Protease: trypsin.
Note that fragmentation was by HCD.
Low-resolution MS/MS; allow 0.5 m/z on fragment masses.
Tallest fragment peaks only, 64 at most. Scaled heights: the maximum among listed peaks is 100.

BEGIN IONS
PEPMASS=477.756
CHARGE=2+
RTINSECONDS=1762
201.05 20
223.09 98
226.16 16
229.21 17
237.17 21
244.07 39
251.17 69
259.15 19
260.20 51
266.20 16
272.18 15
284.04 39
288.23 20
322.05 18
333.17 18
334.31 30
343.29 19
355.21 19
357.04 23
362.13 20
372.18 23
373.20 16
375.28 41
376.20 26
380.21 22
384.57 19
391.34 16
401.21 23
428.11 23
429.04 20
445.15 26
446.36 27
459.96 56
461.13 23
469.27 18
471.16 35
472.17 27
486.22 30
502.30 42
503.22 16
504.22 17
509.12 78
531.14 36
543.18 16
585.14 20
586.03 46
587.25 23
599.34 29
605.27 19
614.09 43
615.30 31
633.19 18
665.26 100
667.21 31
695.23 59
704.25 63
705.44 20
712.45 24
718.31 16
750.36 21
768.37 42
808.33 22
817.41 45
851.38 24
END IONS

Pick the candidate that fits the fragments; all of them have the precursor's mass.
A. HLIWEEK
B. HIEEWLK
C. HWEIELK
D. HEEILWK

Answer B: HIEEWLK. b and y ions with a match: 4 for A, 10 for B, 7 for C and 5 for D.

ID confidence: secure
Fragment assignments: [(223.09, "a2"), (251.17, "b2"), (260.20, "y2"), (288.23, "y4++"), (362.13, "b3-H2O"), (380.21, "b3"), (446.36, "y3"), (509.12, "b4"), (695.23, "b5"), (704.25, "y5"), (705.44, "y5 13C"), (808.33, "b6"), (817.41, "y6")]